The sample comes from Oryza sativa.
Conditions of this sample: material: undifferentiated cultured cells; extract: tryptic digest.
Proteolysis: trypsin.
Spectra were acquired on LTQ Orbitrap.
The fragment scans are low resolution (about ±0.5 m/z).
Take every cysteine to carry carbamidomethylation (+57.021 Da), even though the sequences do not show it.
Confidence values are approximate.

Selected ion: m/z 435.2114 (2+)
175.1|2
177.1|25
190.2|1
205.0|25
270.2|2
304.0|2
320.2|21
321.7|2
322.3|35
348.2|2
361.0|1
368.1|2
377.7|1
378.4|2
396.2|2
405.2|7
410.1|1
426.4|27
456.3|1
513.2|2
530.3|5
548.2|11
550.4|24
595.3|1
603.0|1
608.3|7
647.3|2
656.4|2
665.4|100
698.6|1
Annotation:
mz,ion
177.1,a2
205.0,b2
320.2,b3
322.3,y2
405.2,a4
426.4,p-H2O^2
530.3,b5-H2O
548.2,b5
550.4,y4
665.4,y5
Top candidate: GFDLDFR
Certainty: probable, 95%
Alternative assignments: none in contention
Calculated mass: 868.4079 Da
Precursor error: +0.4 ppm
Intensity explained: 88%
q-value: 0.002